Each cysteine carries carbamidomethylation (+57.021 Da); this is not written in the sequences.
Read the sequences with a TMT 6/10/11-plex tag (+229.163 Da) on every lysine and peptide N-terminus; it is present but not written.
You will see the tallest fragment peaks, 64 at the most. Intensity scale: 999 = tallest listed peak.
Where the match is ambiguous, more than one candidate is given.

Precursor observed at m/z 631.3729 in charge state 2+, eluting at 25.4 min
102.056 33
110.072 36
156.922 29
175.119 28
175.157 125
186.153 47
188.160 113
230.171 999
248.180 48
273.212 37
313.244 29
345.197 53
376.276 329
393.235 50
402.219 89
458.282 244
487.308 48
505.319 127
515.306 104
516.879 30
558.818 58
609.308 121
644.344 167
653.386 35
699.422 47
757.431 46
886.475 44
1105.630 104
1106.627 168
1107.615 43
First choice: DGLEIEK [secure]
Modifications: only the fixed ones
Elemental formula: C50[13C]8H98N10[15N]2O18
Theoretical neutral mass: 1260.7331 Da
Precursor error: -1.5 ppm
Intensity explained: 59%
Bonds covered: 6 of 6
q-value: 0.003
Protein: Translationally-controlled tumor protein homolog (tpt1, Q9DGK4)
Protein's organism: Danio rerio
Identified fragments: 230.171 tag ion, 376.276 y1, 644.344 b4, 505.319 y2, 515.306 b3, 402.219 b2, 345.197 b1, 487.308 a3, 757.431 b5, 886.475 b6, 102.056 imm E

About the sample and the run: This one is from Danio rerio. Conditions of this sample: material: testis; time: 21 days exposure. The peptides come from proteins digested with trypsin. Instrument: Q Exactive.